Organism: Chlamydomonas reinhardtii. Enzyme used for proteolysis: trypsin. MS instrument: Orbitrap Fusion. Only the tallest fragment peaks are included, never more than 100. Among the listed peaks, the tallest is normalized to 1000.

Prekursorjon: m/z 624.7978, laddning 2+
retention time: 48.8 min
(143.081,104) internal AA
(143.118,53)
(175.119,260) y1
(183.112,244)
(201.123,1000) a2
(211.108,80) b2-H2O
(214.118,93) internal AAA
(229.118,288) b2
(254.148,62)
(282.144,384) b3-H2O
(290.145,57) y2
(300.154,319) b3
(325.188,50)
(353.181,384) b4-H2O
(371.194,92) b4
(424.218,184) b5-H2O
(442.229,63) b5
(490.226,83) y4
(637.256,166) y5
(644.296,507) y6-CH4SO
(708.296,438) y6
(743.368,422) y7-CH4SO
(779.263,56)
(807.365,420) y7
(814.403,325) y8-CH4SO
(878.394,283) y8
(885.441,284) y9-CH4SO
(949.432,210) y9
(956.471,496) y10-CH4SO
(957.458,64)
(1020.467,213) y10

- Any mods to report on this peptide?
  Yes, this peptide has oxidation on M8.

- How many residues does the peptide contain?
  Its length is 12 residues.

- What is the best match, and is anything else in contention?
  EVAAAVAM[+15.9949]AEDR (prob. 99%)

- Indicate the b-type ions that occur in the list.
  b2, b3, b4 and b5.